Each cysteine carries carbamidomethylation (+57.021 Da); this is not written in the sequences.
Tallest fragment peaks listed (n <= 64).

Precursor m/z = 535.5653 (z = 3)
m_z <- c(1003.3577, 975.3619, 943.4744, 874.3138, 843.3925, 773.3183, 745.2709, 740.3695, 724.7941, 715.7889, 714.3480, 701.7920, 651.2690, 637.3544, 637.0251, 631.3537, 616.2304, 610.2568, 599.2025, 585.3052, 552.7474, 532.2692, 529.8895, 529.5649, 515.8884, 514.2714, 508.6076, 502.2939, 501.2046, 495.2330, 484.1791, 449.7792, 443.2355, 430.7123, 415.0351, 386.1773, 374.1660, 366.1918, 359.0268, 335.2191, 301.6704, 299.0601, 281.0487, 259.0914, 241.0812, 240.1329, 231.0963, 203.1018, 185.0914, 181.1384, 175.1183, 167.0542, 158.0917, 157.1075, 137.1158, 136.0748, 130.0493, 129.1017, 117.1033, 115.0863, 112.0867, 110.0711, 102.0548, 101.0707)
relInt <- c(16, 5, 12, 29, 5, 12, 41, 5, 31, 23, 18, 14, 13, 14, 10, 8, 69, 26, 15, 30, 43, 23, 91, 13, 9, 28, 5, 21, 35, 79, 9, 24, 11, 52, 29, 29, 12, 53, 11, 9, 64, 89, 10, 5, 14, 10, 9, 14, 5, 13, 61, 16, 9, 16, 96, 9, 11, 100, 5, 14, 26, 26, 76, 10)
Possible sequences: {"RNDDDEEEAARER": "99%"}
Chemical formula: C60H97N23O29 | Monoisotopic mass: 1603.6823 Da | Mass error: -5.1 ppm | Bonds covered: 9 of 12 | Organism: Homo sapiens | Neutral mass: 1603.674 Da
Ions assigned:
immonium E	102.0548
immonium R-NH3	112.0867
y1-H2O	157.1075
y1-NH3	158.0917
y1	175.1183
int(EE-CO)	231.0963
int(EE-H2O)	241.0812
int(EE)	259.0914
y5++	301.6704
y6++	366.1918
b3	386.1773
y7++	430.7123
y3-NH3	443.2355
b4-NH3	484.1791
y8++	495.2330
b4	501.2046
y4-NH3	514.2714
precursor-H2O+++	529.5649
precursor-NH3+++	529.8895
y9++	552.7474
y5-NH3	585.3052
b5-NH3	599.2025
y10++	610.2568
b5	616.2304
b11++	651.2690
y6-NH3	714.3480
b12++	715.7889
y12++	724.7941
b6	745.2709
y7-NH3	843.3925
b7	874.3138
a8	975.3619
b8	1003.3577

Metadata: Species sampled: Homo sapiens. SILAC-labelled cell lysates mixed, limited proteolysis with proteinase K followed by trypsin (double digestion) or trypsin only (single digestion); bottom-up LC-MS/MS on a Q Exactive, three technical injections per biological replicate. Recorded for this sample: material: cell lysate; method: SILAC, Q Exactive; silac pair: MCF-10A vs MCF-7. Fragmentation used: HCD.